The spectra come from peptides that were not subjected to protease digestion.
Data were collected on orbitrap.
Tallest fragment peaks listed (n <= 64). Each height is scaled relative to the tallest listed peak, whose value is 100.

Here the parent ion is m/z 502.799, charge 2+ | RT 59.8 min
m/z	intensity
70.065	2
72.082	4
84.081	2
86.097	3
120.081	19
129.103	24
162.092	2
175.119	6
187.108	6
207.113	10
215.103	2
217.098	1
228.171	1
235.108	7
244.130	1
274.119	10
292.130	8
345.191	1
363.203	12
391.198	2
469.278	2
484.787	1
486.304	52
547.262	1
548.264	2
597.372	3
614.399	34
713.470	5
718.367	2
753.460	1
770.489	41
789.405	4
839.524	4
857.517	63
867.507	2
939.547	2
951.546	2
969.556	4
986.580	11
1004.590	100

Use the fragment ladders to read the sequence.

With a charge of 2+, the precursor at m/z 502.799 amounts to 1003.583 Da as a neutral molecule.

y series, reading in from the C-terminus, initial value water plus a proton (19.018):
y1 175.119: +156.101 = R
y ion 486.304: +311.185 = residues not identified by this step
y ion 614.399: +128.095 = K
y ion 713.470: +99.071 = V
y ion 770.489: +57.019 = G
y ion 857.517: +87.028 = S
Remainder from the last y ion to MH+: 147.07 = F

From the N-terminus, the b series, with one proton (1.007) as its origin:
b2 235.108: +234.101 = possibly A + Y, or F + S, or H + P (order not shown)
b3 292.130: +57.022 = G
b4 391.198: +99.068 = V

These steps get as far as FSGVK(311.185 Da)R, leaving the gaps open.

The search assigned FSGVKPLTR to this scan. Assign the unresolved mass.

311.185 = PLT (calculated 311.185)
Its calculated mass is 1003.581 Da, and the precursor gives 1003.583.

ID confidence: confident, 99%
Fragment annotation: y1 175.12, y4 486.30, y5 614.40, y6 713.47, y7 770.49, y8 857.52, b2 235.11, b3 292.13, b4 391.20, y4-NH3 469.28, y5-NH3 597.37, y7-NH3 753.46, b2-H2O 217.10, b3-H2O 274.12, a2 207.11, a4 363.20, precursor 1004.59, int(VK) 228.17, int(SGV) 244.13, imm. P 70.07, imm. V 72.08, imm. K-NH3 84.08, imm. L/I 86.10, imm. F 120.08